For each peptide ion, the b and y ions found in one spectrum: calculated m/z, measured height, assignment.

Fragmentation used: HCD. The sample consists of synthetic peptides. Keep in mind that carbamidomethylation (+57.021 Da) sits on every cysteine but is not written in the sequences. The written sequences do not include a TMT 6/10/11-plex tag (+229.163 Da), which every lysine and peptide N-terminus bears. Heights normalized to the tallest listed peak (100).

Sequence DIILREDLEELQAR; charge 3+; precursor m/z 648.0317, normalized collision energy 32
175.119 21 y1
246.156 4 y2
345.197 13 b1
374.215 4 y3
420.779 13 b5++
458.281 10 b2
485.300 5 b6++
487.299 18 y4
542.814 100 b7++
571.365 21 b3
599.356 7 b8++
616.341 19 y5
629.823 2 y10++
663.877 21 b9++
684.449 11 b4
686.365 3 y11++
728.398 50 b10++
742.907 5 y12++
745.384 16 y6
784.940 24 b11++
799.449 27 y13++
848.970 28 b12++
858.468 43 y7
884.488 14 b13++
973.495 7 y8
1102.537 8 y9

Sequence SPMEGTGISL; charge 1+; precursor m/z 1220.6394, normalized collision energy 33
219.134 4 y2
317.202 100 b1
414.255 3 b2
545.295 38 b3
547.309 2 y6
674.338 93 b4
676.351 3 y7
731.360 37 b5
832.407 41 b6
889.429 84 b7
904.444 38 y9
1002.513 68 b8
1089.545 28 b9

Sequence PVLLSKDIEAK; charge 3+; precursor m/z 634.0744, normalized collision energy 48
327.223 9 b1
376.276 49 y1
426.291 100 b2
447.313 54 y2
539.375 65 b3
548.878 2 b6++
576.355 25 y3
581.366 2 y6++
606.392 21 b7++
624.882 4 y7++
652.460 25 b4
662.934 2 b8++
681.424 4 y8++
689.440 28 y4
727.455 2 b9++
737.966 2 y9++
739.492 9 b5
787.500 5 y10++
804.466 12 y5
1248.756 2 y7

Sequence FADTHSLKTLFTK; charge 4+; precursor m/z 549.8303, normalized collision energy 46
376.276 21 y1
377.239 17 b1
401.208 9 b5++
444.724 9 b6++
448.276 14 b2
453.599 3 b8+++
477.323 26 y2
563.303 100 b3
598.394 5 y6++
624.392 25 y3
654.936 5 y7++
664.350 37 b4
679.895 1 b8++
698.452 12 y8++
737.476 8 y4
801.409 2 b5
838.524 8 y5

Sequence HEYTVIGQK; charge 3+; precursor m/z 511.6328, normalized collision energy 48
184.118 8 b1++
248.639 21 b2++
330.171 12 b3++
367.229 93 b1
376.276 61 y1
380.695 3 b4++
496.272 100 b2
504.334 14 y2
561.356 64 y3
659.335 32 b3
674.440 12 y4
760.383 18 b4
773.508 1 y5
859.451 2 b5

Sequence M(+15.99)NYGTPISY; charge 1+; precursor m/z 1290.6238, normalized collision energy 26
377.206 9 b1
479.250 10 y4
491.249 10 b2
580.298 1 y5
654.312 21 b3
711.333 13 b4
800.383 2 y7
812.381 100 b5
909.434 1 b6
914.425 4 y8
1022.518 43 b7
1109.550 23 b8